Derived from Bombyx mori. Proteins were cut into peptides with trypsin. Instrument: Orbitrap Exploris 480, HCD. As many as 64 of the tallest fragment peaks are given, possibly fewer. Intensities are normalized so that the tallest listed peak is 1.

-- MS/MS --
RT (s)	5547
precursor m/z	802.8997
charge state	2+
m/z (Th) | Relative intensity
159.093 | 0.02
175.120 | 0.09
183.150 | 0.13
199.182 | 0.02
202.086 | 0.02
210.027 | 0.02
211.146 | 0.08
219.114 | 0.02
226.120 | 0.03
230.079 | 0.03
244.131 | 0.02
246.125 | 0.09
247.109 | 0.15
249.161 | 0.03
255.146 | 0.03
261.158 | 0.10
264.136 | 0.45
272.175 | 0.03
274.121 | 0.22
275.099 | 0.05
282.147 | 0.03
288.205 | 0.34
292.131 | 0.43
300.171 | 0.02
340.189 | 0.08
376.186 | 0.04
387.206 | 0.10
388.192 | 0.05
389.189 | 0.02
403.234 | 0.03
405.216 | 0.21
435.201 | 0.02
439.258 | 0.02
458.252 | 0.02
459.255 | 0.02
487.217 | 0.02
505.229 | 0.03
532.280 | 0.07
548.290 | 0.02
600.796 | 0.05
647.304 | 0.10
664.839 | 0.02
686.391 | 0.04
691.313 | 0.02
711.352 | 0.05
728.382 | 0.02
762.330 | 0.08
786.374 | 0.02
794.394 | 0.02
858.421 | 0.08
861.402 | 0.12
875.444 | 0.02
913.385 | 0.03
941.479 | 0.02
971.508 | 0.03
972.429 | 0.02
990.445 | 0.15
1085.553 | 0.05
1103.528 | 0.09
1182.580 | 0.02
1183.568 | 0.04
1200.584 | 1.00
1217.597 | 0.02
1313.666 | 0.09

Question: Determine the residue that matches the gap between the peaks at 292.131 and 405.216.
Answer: The two peaks differ by 113.085; this matches leucine or isoleucine (L/I), residue mass 113.084.

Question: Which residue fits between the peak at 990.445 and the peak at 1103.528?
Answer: The gap is 113.083, which matches leucine or isoleucine (L/I), residue mass 113.084.

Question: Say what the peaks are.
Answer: 175.120 = y1; 288.205 = y2; 403.234 = y3; 532.280 = y4; 647.304 = y5; 762.330 = y6; 861.402 = y7; 990.445 = y8; 1103.528 = y9; 1200.584 = y10; 600.796 = y10^2+; 1313.666 = y11; 292.131 = b2; 405.216 = b3; 972.429 = y8-H2O; 487.217 = y8-NH3^2+; 1182.580 = y10-H2O; 274.121 = b2-H2O; 387.206 = b3-H2O; 388.192 = b3-NH3; 264.136 = a2; 183.150 = int. IP-CO; 211.146 = int. IP; 340.189 = int. PLE; 439.258 = int. PLEV

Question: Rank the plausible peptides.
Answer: QYIPLEVDDEDLR [0.99]

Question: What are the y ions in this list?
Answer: y1, y2, y3, y4, y5, y6, y7, y8, y9, y10 and y11.

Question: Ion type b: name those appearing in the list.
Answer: b2 and b3.